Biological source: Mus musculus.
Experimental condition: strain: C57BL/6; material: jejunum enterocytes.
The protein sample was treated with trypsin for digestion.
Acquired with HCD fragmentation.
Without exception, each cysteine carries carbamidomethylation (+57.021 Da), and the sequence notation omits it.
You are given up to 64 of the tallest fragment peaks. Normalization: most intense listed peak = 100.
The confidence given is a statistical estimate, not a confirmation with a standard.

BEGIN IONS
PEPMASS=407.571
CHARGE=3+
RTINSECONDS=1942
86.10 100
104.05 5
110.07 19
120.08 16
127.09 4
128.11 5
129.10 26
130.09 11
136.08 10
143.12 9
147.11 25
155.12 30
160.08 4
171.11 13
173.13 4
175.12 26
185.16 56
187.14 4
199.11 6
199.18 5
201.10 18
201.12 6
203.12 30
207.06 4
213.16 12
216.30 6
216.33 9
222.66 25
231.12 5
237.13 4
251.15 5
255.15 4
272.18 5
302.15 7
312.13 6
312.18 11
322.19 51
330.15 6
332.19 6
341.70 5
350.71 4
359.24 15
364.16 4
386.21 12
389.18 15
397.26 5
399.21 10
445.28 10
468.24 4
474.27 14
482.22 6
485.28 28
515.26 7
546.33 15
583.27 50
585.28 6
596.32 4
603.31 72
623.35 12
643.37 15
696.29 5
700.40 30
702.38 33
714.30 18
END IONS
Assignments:
y_1: 147.11
y_3: 397.26
y_5: 623.35
y_5++: 312.18
b_4: 485.28
y_1-H2O: 129.10
y_1-NH3: 130.09
y_8-NH3++: 474.27
b_2-H2O++: 120.08
b_4-NH3: 468.24
PEH internal: 364.16
L/I immonium: 86.10
H immonium: 110.07
Likeliest peptide: KQLDLPEHLK
P(correct): 0.90
Chemical formula: C55H93N15O16; Explained intensity: 28%; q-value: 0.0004; Organism: Mus musculus; Measured neutral mass: 1219.691 Da; Order taken from the database: K1-D4, P6-E7, H8-L9